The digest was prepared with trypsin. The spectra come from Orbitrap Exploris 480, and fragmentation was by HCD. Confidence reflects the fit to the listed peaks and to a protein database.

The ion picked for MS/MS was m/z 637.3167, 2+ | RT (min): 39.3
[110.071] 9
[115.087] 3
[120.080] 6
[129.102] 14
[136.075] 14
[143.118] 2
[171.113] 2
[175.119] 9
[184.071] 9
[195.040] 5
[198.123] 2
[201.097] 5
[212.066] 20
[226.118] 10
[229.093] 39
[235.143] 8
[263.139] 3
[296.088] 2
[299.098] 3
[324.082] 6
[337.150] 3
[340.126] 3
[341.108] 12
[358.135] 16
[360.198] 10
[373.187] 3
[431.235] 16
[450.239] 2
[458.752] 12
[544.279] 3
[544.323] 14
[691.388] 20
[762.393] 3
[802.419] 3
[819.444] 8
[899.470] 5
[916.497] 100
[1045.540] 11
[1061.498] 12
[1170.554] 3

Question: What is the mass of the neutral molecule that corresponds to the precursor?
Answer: Mass (neutral) 1272.619 Da, computed as (m/z − 1.00728) × 2.

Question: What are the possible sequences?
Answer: NNEPQFLAGQR
Confidence in the match: confident, 99%

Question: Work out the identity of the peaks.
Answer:
916.497 → y8
229.093 → b2
691.388 → y6
212.066 → b2-NH3
431.235 → y4
358.135 → b3
544.323 → y5
341.108 → b3-NH3
458.752 → y8++
1045.540 → y9
360.198 → y3
226.118 → int PQ
175.119 → y1
819.444 → y7
120.080 → imm. F
899.470 → y8-NH3
201.097 → a2
802.419 → y7-NH3
373.187 → int PQF
340.126 → b3-H2O
198.123 → int PQ-CO
450.239 → y8-NH3++

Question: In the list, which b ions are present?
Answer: b2 and b3.

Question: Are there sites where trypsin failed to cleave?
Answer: None.